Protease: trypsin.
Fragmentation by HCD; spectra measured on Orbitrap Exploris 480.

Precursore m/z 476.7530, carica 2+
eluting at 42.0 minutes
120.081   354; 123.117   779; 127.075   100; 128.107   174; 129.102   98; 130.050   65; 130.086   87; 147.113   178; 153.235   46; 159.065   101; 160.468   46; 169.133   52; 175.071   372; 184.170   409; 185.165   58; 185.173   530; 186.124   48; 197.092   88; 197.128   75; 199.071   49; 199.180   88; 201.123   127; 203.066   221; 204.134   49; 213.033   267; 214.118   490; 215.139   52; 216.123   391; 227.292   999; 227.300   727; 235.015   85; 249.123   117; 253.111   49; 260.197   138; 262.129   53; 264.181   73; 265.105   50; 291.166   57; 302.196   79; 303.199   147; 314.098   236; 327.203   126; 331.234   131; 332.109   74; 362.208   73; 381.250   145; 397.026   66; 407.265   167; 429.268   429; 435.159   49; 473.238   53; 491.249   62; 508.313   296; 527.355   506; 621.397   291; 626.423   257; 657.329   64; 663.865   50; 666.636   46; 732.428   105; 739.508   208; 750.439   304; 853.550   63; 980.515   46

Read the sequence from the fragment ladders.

For precursor m/z 476.7530 and charge 2+: neutral mass 951.491 Da.

From a start of water plus a proton (19.018), the y ions read from the C-terminal end:
y1 147.113: +128.095 = K
y2 260.197: +113.084 = L/I
y3 407.265: +147.068 = F
y4 508.313: +101.048 = T
y5 621.397: +113.084 = L/I
y6 750.439: +129.042 = E
Whole peptide (MH+) minus the last y ion: 202.06 = a gap that may be A + M, or C + V, or D + S (this step gives no order)

b series read N-terminus first; origin at a proton (1.007):
b2 203.066: +202.059 = a gap that may be A + M, or C + V, or D + S (this step gives no order)
b3 332.109: +129.043 = E

From these steps alone: {202.059}ELTFLK. I and L are not distinguished.

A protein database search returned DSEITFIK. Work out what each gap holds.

DS weighs 202.059, for the gap of 202.059.
The whole peptide comes to 951.491 Da, against 951.491 measured.

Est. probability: 99%
Peak labels: immonium F 120.081, y1-H2O 129.102, y1-NH3 130.086, y1 147.113, a2 175.071, b2 203.066, y2 260.197, y5-H2O++ 302.196, b3-H2O 314.098, b3 332.109, internal ITF 362.208, y3 407.265, internal EITF 491.249, y4 508.313, y5 621.397, y6-H2O 732.428, y6 750.439
Further peaks fit a co-eluting peptide: VNIVPVIAK, 2+, precursor 476.81. Ions: b2 214.118, b3 327.203, y3 331.234, y5 527.355, y6 626.423, y7 739.508, y8 853.550